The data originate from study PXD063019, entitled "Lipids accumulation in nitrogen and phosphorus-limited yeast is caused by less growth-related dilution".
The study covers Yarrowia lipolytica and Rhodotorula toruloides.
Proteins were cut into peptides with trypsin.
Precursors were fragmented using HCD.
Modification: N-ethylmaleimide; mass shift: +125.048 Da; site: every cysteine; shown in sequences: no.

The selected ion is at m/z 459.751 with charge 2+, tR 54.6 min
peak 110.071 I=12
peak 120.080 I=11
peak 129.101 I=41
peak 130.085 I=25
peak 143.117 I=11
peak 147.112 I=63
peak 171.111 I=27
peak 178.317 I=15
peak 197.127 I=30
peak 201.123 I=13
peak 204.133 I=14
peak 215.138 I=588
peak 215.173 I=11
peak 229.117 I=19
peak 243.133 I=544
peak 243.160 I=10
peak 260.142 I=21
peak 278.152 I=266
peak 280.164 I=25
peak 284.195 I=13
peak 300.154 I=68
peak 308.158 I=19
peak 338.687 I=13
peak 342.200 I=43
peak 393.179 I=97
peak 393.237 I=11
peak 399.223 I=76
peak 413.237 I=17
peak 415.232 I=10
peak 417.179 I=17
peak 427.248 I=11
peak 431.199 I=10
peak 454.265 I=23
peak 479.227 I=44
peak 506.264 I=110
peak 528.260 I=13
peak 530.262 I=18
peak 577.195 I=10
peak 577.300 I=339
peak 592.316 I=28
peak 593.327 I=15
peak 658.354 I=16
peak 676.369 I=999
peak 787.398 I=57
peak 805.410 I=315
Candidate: LEVALDMK [confident]
PTMs: none | Matched intensity: 91% | Bond coverage: 7 of 7 | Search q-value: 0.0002 | Observed mass: 917.487 Da | Residues the ladder does not order: none
What each peak is:
y1-H2O: 129.101
y1-NH3: 130.085
int(VA-CO): 143.117
y1: 147.112
int(VA): 171.111
int(EV-CO): 201.123
a2: 215.138
int(EV): 229.117
b2: 243.133
y2-H2O: 260.142
y2: 278.152
int(VAL): 284.195
int(EVA): 300.154
y6++: 338.687
b3: 342.200
y3: 393.179
int(VALD): 399.223
b4: 413.237
y4: 506.264
y5: 577.300
y6-H2O: 658.354
y6: 676.369
y7-H2O: 787.398
y7: 805.410